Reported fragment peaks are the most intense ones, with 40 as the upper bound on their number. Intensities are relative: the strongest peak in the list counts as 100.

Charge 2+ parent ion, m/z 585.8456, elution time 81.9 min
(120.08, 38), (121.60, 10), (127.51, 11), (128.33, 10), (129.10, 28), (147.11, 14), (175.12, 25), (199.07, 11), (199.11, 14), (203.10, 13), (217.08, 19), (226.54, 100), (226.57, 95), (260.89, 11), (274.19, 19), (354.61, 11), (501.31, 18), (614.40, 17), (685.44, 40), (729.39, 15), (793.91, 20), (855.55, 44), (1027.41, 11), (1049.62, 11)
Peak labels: y1 +R at 175.12; y5 at 501.31; y6 +L at 614.40; y7 +A at 685.44; y9 +GL at 855.55; b2 +DT at 217.08; b2-H2O at 199.07
Top hit: DTVGLALALAAR (prob. 99%)
Elemental formula: C51H91N15O16
Calculated monoisotopic mass: 1169.6768 Da
Precursor error: -0.1 ppm
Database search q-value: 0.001
Measured neutral mass: 1169.677 Da
Order not shown by the fragments: D1-T2, G4-L5, A8-A11

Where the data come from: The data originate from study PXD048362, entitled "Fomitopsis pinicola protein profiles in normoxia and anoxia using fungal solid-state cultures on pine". Taxonomy: Fomitopsis pinicola. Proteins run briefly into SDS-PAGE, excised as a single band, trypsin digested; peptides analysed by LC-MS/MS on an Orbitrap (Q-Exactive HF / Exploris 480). For digestion, trypsin was used. Measured on Orbitrap Exploris 480.